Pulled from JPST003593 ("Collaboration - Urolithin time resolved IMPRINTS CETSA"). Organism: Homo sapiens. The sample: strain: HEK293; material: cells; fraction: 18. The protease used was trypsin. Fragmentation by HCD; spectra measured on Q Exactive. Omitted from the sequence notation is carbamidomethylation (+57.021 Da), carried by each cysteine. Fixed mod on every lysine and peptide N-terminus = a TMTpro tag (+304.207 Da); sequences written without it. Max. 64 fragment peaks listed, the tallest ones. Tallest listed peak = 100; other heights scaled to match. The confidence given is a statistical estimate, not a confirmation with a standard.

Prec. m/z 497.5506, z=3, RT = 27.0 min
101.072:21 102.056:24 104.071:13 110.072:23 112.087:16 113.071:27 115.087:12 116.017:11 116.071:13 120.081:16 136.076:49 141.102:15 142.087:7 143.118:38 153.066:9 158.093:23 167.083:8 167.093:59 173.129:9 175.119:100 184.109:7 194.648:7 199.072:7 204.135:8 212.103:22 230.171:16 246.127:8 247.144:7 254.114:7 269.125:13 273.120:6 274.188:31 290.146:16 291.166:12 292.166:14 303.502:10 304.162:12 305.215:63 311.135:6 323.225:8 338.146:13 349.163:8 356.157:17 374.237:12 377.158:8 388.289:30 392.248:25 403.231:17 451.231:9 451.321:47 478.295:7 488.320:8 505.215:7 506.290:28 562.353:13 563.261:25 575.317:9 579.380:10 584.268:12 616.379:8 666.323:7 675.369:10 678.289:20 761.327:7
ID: SNCM(ox)DCLDR (secure, 99%)
Modified residues: oxidation on M4; Formula: C50[13C]7H96N16[15N]2O22S3; Monoisotopic mass: 1489.6284 Da; Error: +1.0 ppm; Bond coverage: 8 of 8; From protein: Phosphatidylinositol-3-phosphatase SAC1 (SACM1L, Q9NTJ5); Neutral mass: 1489.630 Da
Peak labels: y1 at 175.119 | y2 at 290.146 | y3 at 403.231 | y4 at 563.261 | y5 at 678.289 | b1 at 392.248 | b2 at 506.290 | b3 at 666.323 | y1-NH3 at 158.093 | y2-NH3 at 273.120 | y6-CH4SO at 761.327 | a2 at 478.295 | imm. R-NH3 at 112.087 | cleaved tag at 305.215